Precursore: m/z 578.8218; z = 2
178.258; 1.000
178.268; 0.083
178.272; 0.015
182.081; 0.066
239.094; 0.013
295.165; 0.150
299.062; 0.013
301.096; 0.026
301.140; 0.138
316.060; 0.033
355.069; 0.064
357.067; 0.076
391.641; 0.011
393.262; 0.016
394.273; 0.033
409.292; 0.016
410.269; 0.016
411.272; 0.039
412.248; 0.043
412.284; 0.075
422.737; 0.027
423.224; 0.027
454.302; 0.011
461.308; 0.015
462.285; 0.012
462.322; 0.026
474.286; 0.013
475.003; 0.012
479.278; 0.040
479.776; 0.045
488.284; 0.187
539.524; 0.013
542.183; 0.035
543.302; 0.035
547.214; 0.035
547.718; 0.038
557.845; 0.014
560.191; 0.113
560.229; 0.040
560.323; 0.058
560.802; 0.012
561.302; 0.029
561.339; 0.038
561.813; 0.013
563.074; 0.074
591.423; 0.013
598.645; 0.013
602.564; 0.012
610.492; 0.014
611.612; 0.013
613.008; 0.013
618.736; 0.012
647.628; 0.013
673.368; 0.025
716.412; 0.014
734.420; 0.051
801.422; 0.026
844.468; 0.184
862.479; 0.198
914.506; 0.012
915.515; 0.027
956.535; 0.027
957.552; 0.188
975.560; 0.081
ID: EIIQHIQLY
Confidence: confident
Intensity explained: 35% | Bonds covered: 6 of 8 | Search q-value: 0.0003 | Source protein: Protein FAM135B (FAM135B, Q49AJ0) | Location: 1197-1205 | Protein's organism: Homo sapiens
Explained peaks: y1 = 182.081; y2 = 295.165; b7-H2O²⁺ = 422.737; y3 = 423.224; b8-H2O²⁺ = 479.278; b8-NH3²⁺ = 479.776; b8²⁺ = 488.284; y5 = 673.368; b6-H2O = 716.412; b6 = 734.420; y6 = 801.422; b7-H2O = 844.468; b7 = 862.479; y7 = 914.506; b8-H2O = 957.552; b8 = 975.560

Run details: Sample organism: Homo sapiens. Conditions of this sample: material: brain tumor tissue; clinical group: medulloblastoma; extract: HLA class I immunoprecipitation (W6/32). Proteolytic digestion was not part of the sample preparation. The instrument was Orbitrap Fusion Lumos, and the fragmentation method was CID.